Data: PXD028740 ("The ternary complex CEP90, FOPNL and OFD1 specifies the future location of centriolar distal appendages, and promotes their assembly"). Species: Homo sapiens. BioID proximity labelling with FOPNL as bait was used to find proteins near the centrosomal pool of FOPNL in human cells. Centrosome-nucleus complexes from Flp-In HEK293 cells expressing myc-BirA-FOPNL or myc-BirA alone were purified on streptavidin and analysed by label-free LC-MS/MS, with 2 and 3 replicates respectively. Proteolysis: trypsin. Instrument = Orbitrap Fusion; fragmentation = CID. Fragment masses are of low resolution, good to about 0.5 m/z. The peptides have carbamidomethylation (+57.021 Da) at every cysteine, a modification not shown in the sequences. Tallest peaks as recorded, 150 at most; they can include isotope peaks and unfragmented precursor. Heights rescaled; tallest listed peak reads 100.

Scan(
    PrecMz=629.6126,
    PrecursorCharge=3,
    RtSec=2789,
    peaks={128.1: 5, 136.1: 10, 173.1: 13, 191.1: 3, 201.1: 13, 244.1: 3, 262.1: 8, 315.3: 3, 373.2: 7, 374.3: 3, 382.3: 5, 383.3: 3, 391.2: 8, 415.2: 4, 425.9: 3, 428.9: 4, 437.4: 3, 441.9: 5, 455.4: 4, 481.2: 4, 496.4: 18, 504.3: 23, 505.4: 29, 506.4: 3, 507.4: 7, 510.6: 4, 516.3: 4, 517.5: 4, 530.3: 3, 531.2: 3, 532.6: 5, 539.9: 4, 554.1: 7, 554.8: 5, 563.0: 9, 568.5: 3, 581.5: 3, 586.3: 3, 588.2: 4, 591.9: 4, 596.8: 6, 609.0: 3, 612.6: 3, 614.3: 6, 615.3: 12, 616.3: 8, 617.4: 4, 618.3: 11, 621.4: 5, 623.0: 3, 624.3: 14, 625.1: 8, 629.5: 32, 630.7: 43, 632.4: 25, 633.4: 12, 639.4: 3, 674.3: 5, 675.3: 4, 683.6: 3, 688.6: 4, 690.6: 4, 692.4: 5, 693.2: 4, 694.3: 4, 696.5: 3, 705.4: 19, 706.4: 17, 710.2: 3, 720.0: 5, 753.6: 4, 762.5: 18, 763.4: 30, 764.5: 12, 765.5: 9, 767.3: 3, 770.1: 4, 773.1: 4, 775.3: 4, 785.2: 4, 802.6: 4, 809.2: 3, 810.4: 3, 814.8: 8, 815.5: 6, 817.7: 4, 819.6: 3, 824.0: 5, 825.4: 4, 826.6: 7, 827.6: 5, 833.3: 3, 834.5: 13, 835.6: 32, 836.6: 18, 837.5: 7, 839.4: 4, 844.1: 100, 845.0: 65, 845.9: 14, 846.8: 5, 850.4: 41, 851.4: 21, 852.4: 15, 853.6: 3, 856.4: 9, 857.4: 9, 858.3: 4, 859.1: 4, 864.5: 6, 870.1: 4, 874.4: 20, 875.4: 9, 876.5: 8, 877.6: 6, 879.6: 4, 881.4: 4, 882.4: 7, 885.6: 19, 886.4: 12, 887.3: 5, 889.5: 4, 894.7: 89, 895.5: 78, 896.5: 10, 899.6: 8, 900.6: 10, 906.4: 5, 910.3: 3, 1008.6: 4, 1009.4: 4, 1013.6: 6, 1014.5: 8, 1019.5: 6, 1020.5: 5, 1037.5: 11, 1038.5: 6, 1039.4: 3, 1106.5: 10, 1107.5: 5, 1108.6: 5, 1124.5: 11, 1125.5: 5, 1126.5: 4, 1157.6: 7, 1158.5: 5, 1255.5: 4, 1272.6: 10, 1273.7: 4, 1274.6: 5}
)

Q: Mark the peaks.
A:
y_2: 262.1
y_3: 391.2
y_4: 504.3
y_5: 632.4
y_6: 763.4
y_7: 850.4
y_8: 1013.6
y_10: 1157.6
y_11: 1272.6
y_12++: 705.4
y_13++: 762.5
y_14++: 844.1
y_15++: 894.7
b_2: 201.1
b_5: 615.3
b_8: 874.4
b_9: 1037.5
b_10: 1124.5
b_10++: 563.0
b_11: 1255.5
y_15-H2O++: 885.6
b_8-H2O: 856.4
b_10-H2O: 1106.5
imm Y: 136.1
y_5 isotope: 633.4
y_6 isotope: 764.5
y_7 isotope: 851.4
b_8 isotope: 875.4
b_9 isotope: 1038.5
b_10 isotope: 1125.5
y_10 isotope: 1158.5
y_11 isotope: 1273.7

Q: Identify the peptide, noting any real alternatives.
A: VTYNHDGSYSMQIEDK
Estimated confidence: 99%

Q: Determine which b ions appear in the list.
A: b2, b5, b8, b9, b10 and b11.

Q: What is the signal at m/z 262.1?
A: It is y_2 at m/z 262.1: the last 2 residues (DK), charge 1+.

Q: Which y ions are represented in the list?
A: y2, y3, y4, y5, y6, y7, y8, y10, y11, y12, y13, y14 and y15.